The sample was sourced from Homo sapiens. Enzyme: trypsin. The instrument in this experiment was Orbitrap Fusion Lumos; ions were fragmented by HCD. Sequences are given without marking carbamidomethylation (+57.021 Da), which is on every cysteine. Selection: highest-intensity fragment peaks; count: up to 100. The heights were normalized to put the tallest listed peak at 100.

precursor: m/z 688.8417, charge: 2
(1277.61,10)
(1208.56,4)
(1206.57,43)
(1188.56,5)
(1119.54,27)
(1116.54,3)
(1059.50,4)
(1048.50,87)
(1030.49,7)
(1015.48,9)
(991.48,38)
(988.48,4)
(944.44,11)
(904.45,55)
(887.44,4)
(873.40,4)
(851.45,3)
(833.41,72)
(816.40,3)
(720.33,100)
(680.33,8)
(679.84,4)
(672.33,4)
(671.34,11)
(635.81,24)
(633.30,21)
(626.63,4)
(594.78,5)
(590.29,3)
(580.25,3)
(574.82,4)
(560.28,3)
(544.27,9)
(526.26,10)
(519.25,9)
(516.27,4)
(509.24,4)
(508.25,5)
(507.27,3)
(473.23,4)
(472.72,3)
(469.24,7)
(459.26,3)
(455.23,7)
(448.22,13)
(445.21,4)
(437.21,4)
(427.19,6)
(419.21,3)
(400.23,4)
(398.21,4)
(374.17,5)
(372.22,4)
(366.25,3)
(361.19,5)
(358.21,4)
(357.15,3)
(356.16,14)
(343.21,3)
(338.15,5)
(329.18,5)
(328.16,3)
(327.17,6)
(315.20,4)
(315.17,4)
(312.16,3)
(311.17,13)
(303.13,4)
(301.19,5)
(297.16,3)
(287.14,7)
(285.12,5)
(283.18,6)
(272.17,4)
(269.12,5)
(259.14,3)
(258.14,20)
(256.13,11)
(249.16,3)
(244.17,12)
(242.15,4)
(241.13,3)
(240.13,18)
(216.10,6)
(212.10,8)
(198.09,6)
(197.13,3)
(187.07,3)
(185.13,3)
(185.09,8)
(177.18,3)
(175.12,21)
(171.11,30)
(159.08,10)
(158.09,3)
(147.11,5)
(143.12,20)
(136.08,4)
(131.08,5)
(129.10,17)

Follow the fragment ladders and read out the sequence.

At charge 2+, a precursor m/z of 688.8417 gives a neutral mass of 1375.669 Da.

Reading the y ions from the C-terminus, with water plus a proton (19.018) as the start:
y1 175.12: +156.10 = R
y ion 361.19: +186.07 = a gap that fits W, or A + D, or E + G (order open)
y ion 448.22: +87.03 = S
y ion 519.25: +71.03 = A
y ion 633.30: +114.05 = N
y ion 720.33: +87.03 = S
y ion 833.41: +113.08 = L/I
y ion 904.45: +71.04 = A
y ion 991.48: +87.03 = S
y ion 1048.50: +57.02 = G
y ion 1119.54: +71.04 = A
y ion 1206.57: +87.03 = S
y ion 1277.61: +71.04 = A
From the final y ion to the whole peptide (MH+): 99.07 = V

The b-ion series, read from the N-terminus, with a start of 1.007 (one proton):
b2 171.11: +170.10 = a gap that fits A + V, or G + L/I (order open)
b3 258.14: +87.03 = S
b4 329.18: +71.04 = A
b6 473.23: +144.05 = a gap that fits G + S (order open)
b7 544.27: +71.04 = A

Result: VASAGSALSNAS[gap 186.07]R, incomplete where a mass is shown. I and L are not distinguished.

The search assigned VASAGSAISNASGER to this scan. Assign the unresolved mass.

The gap of 186.07 is GE, calculated 186.064.
The whole peptide comes to 1375.669 Da, against 1375.669 measured.

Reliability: 99%
Fragment assignments:
131.08 → internal AS-CO
143.12 → a2+
158.09 → y1-NH3+
159.08 → internal AS
171.11 → b2+
175.12 → y1+
185.13 → internal AI
187.07 → internal GE
198.09 → internal SAG-H2O
216.10 → internal SAG
240.13 → b3-H2O+
258.14 → b3+
287.14 → y2-NH3+
297.16 → internal ISN-H2O
301.19 → a4+
303.13 → internal SAGS
311.17 → b4-H2O+
315.17 → internal ISN
329.18 → b4+
361.19 → y3+
448.22 → y4+
455.23 → b6-H2O+
473.23 → b6+
519.25 → y5+
526.26 → b7-H2O+
544.27 → b7+
560.28 → y12++
594.78 → y13-H2O++
633.30 → y6+
679.84 → parent-H2O++
680.33 → parent-NH3++
720.33 → y7+
816.40 → y8-NH3+
833.41 → y8+
904.45 → y9+
991.48 → y10+
1030.49 → y11-H2O+
1048.50 → y11+
1119.54 → y12+
1188.56 → y13-H2O+
1206.57 → y13+
1277.61 → y14+